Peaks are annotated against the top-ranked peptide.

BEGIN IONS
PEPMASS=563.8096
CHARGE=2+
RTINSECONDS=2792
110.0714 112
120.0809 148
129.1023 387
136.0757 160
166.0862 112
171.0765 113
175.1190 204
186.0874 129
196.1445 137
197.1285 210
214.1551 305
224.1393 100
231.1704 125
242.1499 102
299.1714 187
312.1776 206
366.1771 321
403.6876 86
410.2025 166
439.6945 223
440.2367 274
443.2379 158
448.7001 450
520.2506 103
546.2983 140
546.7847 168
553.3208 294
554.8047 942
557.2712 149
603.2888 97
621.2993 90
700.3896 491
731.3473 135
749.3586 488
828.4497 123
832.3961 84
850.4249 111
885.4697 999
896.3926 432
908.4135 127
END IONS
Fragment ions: {"y1 +R": 175.1190, "y2 +H": 312.1776, "y3 +Q": 440.2367, "y4 +L": 553.3208, "y5 +F": 700.3896, "y6 +Q": 828.4497, "y7 +G": 885.4697, "y7 2+": 443.2379, "b2 +QL": 242.1499, "b3 +G": 299.1714, "b2-H2O": 224.1393, "b4-NH3": 410.2025, "b5-NH3": 557.2712, "a2": 214.1551, "p-H2O 2+": 554.8047, "internal GQ": 186.0874, "imm(H)": 110.0714, "imm(F)": 120.0809}
Peptide call: QLGQFLQHR
ID confidence: 0.99
Mods: none
Theoretical neutral mass: 1125.6043 Da
Error: +0.3 ppm
Matched intensity: 54%
Cleavages seen: 7 of 8
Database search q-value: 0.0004
Precursor neutral mass: 1125.605 Da

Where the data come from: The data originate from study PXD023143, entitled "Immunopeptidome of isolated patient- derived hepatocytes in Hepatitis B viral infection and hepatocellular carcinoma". The origin of the sample is Homo sapiens. Recorded for this sample: extract: HLA-I bound peptides (immunoprecipitation). Data were acquired on peptides that had not been treated with a protease. Acquired on Orbitrap Fusion Lumos with HCD.